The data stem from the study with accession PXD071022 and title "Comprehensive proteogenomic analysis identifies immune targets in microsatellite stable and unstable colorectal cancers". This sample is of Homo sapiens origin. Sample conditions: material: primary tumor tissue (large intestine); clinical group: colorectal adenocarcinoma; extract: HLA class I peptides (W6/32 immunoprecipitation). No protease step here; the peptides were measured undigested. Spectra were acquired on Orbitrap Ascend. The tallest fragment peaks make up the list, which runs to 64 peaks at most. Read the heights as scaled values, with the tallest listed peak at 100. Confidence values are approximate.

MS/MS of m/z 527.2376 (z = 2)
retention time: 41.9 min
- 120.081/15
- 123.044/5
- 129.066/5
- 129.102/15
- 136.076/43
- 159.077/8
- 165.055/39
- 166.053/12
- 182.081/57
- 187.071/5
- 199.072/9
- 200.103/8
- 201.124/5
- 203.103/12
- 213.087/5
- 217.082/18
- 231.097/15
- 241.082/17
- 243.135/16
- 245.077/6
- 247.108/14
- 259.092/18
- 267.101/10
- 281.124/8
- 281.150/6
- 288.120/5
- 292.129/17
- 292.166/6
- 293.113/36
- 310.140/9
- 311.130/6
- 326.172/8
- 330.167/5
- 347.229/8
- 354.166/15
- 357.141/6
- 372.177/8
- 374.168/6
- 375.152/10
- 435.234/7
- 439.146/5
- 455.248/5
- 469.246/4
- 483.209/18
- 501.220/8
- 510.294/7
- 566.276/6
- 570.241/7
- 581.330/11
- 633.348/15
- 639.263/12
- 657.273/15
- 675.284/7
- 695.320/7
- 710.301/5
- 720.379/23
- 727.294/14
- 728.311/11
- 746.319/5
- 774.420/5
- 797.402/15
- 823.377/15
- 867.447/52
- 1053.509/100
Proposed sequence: TEQEMPRY
Est. probability: 99%
Elemental formula: C44H68N12O16S
Monoisotopic mass: 1052.4597 Da
Share of listed intensity explained: 19%
Bonds covered: 5 of 7
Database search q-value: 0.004
Protein match: Nectin-2 (NECTIN2, Q92692)
Position in protein: 447-454
Species: Homo sapiens
Order taken from the database: T1-E2, P6-R7
Ions assigned: 136.076: imm. Y, 182.081: y1, 203.103: a2, 213.087: b2-H2O, 231.097: b2, 435.234: y3, 566.276: y4, 695.320: y5, 823.377: y6